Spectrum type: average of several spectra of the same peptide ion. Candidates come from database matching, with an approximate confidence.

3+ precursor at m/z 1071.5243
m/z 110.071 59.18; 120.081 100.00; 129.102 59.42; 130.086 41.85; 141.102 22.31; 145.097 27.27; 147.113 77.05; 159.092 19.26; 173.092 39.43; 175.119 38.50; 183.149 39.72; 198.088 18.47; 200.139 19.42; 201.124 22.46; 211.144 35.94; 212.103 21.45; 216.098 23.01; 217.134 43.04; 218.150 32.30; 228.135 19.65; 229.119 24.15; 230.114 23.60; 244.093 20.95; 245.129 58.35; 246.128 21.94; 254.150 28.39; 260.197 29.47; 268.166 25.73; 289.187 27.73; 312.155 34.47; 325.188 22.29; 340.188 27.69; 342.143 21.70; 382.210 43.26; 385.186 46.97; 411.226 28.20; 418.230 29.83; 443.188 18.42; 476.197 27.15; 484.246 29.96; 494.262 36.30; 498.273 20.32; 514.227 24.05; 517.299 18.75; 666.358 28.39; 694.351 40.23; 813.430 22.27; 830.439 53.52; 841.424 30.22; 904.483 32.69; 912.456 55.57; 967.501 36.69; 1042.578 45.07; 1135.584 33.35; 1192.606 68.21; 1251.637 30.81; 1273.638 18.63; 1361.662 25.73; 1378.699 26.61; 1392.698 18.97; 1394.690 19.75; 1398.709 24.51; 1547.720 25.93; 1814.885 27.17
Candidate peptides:
#1 LDGASLHFAPLEFPAVADFEC[+57.0215]TTALVEAAK with a sodium ion in place of a proton (+21.982 Da) (unlocalised) 0.90
Protein match: Uridine phosphorylase (udp, P12758) | Residues: 116-145
Marked peaks: 120.081 -> immonium F; 147.113 -> y1+; 129.102 -> y1-H2O+; 110.071 -> immonium H; 912.456 -> b9+; 130.086 -> y1-NH3+; 694.351 -> b7+; 218.150 -> y2+; 1251.637 -> b12+; 841.424 -> b8+; 418.230 -> y4+; 666.358 -> a7+; 411.226 -> int. APLE; 289.187 -> y3+; 340.188 -> int. PLE; 145.097 -> y3++; 268.166 -> int. PAV; 1398.709 -> b13+; 229.119 -> b2+; 216.098 -> int. GAS; 201.124 -> a2+; 813.430 -> a8+; 244.093 -> int. DGA; 200.139 -> y2-H2O+; 517.299 -> y5+; 198.088 -> int. GAS-H2O

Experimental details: The origin of the sample is Escherichia coli. Precursor fragmentation: HCD.